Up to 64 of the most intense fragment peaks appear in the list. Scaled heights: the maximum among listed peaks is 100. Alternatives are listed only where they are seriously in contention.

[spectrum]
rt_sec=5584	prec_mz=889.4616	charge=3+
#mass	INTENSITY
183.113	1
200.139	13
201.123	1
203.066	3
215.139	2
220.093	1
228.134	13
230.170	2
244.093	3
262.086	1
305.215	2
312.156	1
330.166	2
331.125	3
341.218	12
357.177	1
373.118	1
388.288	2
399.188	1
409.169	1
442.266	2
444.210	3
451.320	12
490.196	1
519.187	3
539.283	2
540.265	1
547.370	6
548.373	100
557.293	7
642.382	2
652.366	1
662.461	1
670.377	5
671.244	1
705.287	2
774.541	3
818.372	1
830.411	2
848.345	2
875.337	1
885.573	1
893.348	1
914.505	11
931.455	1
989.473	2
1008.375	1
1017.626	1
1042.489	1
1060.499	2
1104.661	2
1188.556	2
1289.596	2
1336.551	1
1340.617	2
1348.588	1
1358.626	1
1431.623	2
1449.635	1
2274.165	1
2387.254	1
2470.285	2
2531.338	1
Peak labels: 451.320 [y1 +K(+304.21)], 548.373 [y2 +P], 774.541 [y4 +LL], 1017.626 [y6 +DQ], 1104.661 [y7 +S], 228.134 [b2 +NL], 341.218 [b3 +I], 442.266 [b4 +T], 557.293 [b5 +D], 670.377 [b6 +I], 830.411 [b7 +C(+57.02)], 931.455 [b8 +T], 1060.499 [b9 +E], 1188.556 [b10 +Q], 1348.588 [b11 +C(+57.02)], 1449.635 [b12 +T], 885.573 [y5-NH3], 539.283 [b5-H2O], 540.265 [b5-NH3], 652.366 [b6-H2O], 1042.489 [b9-H2O], 1431.623 [b12-H2O], 200.139 [a2], 642.382 [a6], 183.113 [int(LS-H2O)], 201.123 [int(LS)], 203.066 [int(SD)], 215.139 [int(IT)], 244.093 [int(DQ)], 262.086 [int(C(+57.02)T)], 312.156 [int(ITD-H2O)], 330.166 [int(ITD)], 331.125 [int(SDQ)], 357.177 [int(DQL)], 444.210 [int(LSDQ)], 490.196 [int(TDIC(+57.02))], 519.187 [int(C(+57.02)TEQ)], 305.215 [cleaved tag]
Rank 1: NLITDIC(+57.02)TEQC(+57.02)TLSDQLLPK(+304.21) - 0.99
Modified residues: carbamidomethylation on C7, carbamidomethylation on C11 and a TMTpro tag on K20; Calculated mass: 2665.3627 Da; Share of listed intensity explained: 82%; Backbone bonds with an ion: 16 of 19; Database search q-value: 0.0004; Protein: Nck-associated protein 1 (Nckap1, P55161); Protein's organism: Rattus norvegicus; Neutral mass: 2665.363 Da; Order not shown by the fragments: N1-L2, D15-Q16

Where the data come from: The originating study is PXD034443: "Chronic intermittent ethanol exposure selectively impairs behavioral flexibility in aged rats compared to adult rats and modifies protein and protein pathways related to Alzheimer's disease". The sample analysed here came from Rattus norvegicus. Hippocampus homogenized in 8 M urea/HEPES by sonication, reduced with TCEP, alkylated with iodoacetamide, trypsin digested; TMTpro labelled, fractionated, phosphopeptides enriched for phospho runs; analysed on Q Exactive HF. Recorded for this sample: material: hippocampus; time: young adult (8 weeks old at start); tmt mix: ethanol gavage and water gavage rats; fraction: 19. The digestion used trypsin. Measurements were performed with Q Exactive HF as the instrument.